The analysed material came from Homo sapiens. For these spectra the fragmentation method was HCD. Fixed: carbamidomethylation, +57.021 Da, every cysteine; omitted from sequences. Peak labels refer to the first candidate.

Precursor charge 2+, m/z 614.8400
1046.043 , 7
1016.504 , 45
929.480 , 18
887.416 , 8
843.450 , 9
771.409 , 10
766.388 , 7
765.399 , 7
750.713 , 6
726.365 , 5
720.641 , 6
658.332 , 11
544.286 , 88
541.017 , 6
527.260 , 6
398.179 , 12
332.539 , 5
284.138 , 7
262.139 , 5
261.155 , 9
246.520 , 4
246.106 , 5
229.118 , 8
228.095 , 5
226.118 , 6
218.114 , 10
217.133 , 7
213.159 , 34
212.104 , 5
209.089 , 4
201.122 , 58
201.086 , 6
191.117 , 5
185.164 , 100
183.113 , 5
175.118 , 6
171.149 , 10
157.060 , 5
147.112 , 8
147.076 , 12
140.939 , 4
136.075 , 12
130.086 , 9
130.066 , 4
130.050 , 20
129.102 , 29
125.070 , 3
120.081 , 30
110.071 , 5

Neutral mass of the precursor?
1227.665 Da, calculated as (m/z − 1.00728) × 2.

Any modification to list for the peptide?
Nope.

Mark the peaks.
{"129.102": "y1-H2O", "130.086": "y1-NH3", "147.112": "y1", "183.113": "int LS-H2O", "185.164": "a2", "201.122": "int LS", "212.104": "int NP", "213.159": "b2", "228.095": "int SSA-H2O", "246.106": "int SSA", "261.155": "y2", "284.138": "int PW", "398.179": "int NPW", "527.260": "y4-NH3", "544.286": "y4", "658.332": "y5", "771.409": "y6", "929.480": "y8", "1016.504": "y9"}

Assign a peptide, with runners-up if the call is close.
- VLSSALNPWNK, probability 90%

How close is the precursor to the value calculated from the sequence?
The m/z calculates to 614.8379, so the error is +3.5 ppm.

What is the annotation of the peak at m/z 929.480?
Peak at m/z 929.480, assigned y8: the last 8 residues (SALNPWNK), charge 1+.

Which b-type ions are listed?
b2.